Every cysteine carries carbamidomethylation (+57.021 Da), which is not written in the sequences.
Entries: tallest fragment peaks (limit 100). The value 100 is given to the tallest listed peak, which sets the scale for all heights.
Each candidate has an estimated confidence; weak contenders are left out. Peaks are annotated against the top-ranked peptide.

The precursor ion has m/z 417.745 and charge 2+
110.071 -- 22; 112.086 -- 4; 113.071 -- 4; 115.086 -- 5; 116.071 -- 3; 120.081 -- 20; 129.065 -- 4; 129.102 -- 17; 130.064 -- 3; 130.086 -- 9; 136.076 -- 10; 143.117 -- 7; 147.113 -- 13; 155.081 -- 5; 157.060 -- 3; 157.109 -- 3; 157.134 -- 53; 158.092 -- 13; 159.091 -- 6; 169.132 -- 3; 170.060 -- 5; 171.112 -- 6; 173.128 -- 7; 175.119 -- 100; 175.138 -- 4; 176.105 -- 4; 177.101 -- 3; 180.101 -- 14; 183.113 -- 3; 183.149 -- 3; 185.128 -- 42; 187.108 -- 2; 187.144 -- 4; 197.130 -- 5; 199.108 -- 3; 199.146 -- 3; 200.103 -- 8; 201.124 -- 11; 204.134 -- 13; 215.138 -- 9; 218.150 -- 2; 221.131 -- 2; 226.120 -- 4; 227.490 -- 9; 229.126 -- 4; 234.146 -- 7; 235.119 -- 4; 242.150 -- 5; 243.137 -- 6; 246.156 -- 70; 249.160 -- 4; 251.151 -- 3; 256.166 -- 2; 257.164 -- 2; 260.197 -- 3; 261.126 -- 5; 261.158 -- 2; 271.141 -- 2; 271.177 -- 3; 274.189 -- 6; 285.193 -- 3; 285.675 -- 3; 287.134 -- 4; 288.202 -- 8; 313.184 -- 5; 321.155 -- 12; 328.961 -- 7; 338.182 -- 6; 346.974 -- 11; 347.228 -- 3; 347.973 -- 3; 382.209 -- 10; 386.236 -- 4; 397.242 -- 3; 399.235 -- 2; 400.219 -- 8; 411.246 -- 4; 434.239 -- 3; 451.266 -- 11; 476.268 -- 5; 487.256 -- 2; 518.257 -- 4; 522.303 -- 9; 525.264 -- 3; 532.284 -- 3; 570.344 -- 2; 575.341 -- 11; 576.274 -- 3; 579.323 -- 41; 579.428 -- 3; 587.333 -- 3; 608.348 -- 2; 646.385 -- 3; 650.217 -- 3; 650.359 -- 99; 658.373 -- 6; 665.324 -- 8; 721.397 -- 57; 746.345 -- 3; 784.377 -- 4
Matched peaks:
imm. R-17: 112.086
int. AG: 129.065
imm. Y: 136.076
y1-18: 157.109
a2: 157.134
y1-17: 158.092
y1: 175.119
b2: 185.128
int. AAG: 200.103
int. GAL: 242.150
b3: 256.166
int. AAGA: 271.141
a4: 285.193
b4: 313.184
y2-17: 321.155
y2: 338.182
y3-17: 434.239
y3: 451.266
y4: 522.303
y5: 579.323
y6: 650.359
y7: 721.397
Rank 1: LAAGALYR
Estimated confidence: 0.99
PTMs: none; Calculated mass: 833.4759 Da; Source protein: Dynactin subunit 1 (DCTN1, A0A3Q1LJA4); Organism: Bos taurus; Measured neutral mass: 833.475 Da; Order not shown by the fragments: none

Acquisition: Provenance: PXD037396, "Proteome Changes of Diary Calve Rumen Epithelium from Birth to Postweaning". Biological source: Bos taurus. The sample: strain: Holstein; material: rumen epithelium. Proteins were digested with trypsin. Instrument and fragmentation method: Q Exactive HF, HCD.